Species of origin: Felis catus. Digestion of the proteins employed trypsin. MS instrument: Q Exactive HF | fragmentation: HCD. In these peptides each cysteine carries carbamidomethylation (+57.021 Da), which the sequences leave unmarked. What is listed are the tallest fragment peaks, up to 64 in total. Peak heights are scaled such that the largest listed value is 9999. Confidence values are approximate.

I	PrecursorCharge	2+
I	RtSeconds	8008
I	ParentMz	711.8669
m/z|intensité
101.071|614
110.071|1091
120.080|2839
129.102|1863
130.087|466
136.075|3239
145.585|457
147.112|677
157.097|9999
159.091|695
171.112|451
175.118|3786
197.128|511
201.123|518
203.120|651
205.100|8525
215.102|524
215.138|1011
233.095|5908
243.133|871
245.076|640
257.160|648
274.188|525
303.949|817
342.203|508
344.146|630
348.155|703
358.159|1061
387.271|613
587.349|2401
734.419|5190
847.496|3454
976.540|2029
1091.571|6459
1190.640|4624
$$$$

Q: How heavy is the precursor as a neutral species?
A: Taking the proton mass 1.00728 off the m/z and then multiplying by 2 gives 1421.719 Da.

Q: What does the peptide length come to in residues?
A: Peptide length = 12 residues.

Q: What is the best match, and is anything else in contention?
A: {"TMVDELFAEIVR": 0.99}

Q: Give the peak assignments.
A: 120.080 (immonium F) | 175.118 (y(1)) | 205.100 (a(2)) | 215.102 (VD internal) | 215.138 (EL-CO internal) | 233.095 (b(2)) | 243.133 (EL internal) | 245.076 (DE internal) | 257.160 (y(2)-NH3) | 274.188 (y(2)) | 342.203 (EIV internal) | 344.146 (VDE internal) | 348.155 (FAE internal) | 358.159 (DEL internal) | 387.271 (y(3)) | 587.349 (y(5)) | 734.419 (y(6)) | 847.496 (y(7)) | 976.540 (y(8)) | 1091.571 (y(9)) | 1190.640 (y(10))

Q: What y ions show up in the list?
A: y1, y2, y3, y5, y6, y7, y8, y9 and y10.